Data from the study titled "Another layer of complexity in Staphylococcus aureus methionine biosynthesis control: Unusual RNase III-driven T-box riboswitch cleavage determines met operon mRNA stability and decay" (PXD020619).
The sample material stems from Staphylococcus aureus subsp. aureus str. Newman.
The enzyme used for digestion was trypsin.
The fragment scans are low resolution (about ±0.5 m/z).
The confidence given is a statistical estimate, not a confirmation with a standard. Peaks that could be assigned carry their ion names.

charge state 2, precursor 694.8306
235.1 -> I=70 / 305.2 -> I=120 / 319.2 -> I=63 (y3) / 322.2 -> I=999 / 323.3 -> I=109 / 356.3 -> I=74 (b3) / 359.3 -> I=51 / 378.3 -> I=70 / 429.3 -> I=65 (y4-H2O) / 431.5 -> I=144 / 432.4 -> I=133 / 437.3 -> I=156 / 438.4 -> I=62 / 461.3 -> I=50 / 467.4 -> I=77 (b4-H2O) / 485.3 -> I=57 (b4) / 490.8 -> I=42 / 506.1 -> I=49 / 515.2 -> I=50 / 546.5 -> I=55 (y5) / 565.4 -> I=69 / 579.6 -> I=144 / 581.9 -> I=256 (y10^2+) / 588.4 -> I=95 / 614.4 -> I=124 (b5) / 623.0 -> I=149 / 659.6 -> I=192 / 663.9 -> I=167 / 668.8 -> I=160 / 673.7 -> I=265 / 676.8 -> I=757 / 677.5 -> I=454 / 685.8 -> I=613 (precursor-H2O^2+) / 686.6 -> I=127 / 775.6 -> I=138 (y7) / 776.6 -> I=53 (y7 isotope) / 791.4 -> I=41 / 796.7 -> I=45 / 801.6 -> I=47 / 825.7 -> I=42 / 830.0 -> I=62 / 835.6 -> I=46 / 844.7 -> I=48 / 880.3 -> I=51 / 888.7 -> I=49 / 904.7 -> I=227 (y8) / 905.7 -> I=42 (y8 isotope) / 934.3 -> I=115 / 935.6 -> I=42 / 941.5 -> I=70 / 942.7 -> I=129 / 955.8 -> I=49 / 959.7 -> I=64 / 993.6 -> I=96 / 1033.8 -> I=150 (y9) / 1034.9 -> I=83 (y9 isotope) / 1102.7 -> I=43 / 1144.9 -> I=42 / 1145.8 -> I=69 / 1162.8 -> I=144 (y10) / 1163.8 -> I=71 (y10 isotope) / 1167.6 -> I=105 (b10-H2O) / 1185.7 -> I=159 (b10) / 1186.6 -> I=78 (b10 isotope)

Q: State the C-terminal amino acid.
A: Lysine [K].

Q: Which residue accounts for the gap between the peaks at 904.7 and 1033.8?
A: The step is 129.1; glutamate (E) has residue mass 129.0 and matches it.

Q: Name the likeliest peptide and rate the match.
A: PEEEETQVKDGK
Confidence in the match: 99%
Alternatives: none

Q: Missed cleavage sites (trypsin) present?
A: Cleavage was missed after K9, for a total of 1.

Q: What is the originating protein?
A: Transcription termination/antitermination protein NusG (nusG, P0C1S3), residues 46 to 57.

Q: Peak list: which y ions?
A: y3, y5, y7, y8, y9 and y10.

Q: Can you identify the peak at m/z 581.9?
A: The ion y10^2+ gives the peak at m/z 581.9; it corresponds to the last 10 residues (EEETQVKDGK), charge 2+.